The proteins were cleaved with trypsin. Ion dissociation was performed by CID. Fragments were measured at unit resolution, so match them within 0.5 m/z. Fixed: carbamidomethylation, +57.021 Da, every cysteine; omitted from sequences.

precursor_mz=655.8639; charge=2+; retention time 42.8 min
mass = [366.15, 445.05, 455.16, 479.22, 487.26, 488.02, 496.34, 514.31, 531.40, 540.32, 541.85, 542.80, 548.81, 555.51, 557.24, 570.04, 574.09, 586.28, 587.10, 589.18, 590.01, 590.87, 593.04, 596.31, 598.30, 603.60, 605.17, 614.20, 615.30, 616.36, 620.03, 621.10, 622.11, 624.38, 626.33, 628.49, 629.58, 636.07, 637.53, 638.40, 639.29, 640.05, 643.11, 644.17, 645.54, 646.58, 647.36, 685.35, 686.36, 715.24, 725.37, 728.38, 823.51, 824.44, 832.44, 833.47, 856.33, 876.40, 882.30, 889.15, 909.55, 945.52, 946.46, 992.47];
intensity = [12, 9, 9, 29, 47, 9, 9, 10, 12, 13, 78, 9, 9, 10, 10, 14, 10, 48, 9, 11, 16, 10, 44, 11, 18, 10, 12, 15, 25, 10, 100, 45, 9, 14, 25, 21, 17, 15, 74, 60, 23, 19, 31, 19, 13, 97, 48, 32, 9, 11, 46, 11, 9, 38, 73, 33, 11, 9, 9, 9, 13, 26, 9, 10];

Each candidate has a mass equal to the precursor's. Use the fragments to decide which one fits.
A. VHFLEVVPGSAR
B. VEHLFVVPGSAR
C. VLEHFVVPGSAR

B, peptide VEHLFVVPGSAR. Counting the matched b and y ions gives 6 for A, 11 for B and 8 for C.

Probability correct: 0.99
What each peak is: 366.15 [b3] | 479.22 [b4] | 487.26 [y5] | 541.85 [y10(2+)] | 586.28 [y6] | 587.10 [y6+i] | 598.30 [a5] | 626.33 [b5] | 646.58 [parent-H2O(2+)] | 685.35 [y7] | 686.36 [y7+i] | 725.37 [b6] | 824.44 [b7] | 832.44 [y8] | 833.47 [y8+i] | 945.52 [y9] | 946.46 [y9+i]